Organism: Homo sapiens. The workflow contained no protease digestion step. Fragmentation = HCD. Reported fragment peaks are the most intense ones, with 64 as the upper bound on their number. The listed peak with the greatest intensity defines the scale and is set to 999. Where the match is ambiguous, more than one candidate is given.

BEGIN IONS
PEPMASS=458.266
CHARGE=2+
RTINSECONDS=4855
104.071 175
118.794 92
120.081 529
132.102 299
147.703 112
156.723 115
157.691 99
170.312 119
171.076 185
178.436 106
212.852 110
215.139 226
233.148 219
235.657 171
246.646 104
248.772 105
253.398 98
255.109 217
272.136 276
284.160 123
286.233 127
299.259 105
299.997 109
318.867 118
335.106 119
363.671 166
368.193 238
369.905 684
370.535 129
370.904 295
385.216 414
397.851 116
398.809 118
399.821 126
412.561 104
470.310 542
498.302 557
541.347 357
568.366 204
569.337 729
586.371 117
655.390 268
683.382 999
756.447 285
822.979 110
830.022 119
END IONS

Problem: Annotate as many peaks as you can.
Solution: y1 132.102, y2 233.148, b2 272.136, b3 385.216, b4 498.302, b5 569.337, b6 683.382, y2-H2O 215.139, b2-NH3 255.109, b3-NH3 368.193, a4 470.310, a5 541.347, a6 655.390

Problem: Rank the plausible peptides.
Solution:
  DRLIANTL (prob. 95%)